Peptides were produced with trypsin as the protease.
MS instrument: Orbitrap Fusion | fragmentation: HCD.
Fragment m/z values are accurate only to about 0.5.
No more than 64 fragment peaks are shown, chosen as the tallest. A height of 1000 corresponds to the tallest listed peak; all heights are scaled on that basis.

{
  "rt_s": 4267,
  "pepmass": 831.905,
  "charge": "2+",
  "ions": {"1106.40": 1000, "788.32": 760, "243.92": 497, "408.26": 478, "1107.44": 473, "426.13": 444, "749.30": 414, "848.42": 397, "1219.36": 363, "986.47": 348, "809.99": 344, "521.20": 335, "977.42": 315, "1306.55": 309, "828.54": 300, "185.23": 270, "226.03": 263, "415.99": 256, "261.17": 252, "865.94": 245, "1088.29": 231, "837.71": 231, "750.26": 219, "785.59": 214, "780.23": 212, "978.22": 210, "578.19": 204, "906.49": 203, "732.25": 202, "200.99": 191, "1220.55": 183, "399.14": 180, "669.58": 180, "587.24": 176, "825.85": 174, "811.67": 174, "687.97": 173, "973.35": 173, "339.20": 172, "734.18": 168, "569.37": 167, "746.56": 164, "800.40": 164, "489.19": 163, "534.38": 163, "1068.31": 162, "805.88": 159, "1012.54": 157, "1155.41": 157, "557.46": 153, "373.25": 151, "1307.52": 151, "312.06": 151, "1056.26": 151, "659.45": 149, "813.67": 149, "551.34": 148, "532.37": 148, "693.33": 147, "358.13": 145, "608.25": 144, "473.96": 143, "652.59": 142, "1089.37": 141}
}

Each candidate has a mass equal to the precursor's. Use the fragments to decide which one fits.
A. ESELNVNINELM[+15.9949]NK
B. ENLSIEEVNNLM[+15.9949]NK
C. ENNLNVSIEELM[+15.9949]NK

It is B, ENLSIEEVNNLM[+15.9949]NK.

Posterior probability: 0.99
Annotated peaks: b2-H2O 226.03, b2 243.92, y2 261.17, b3-H2O 339.20, y3 408.26, b4-H2O 426.13, y8²⁺ 489.19, y4 521.20, y6-NH3 732.25, y6 749.30, y6 isotope 750.26, y7 848.42, y8 977.42, y9 1106.40, y9 isotope 1107.44, y10 1219.36, y10 isotope 1220.55, y11 1306.55, y11 isotope 1307.52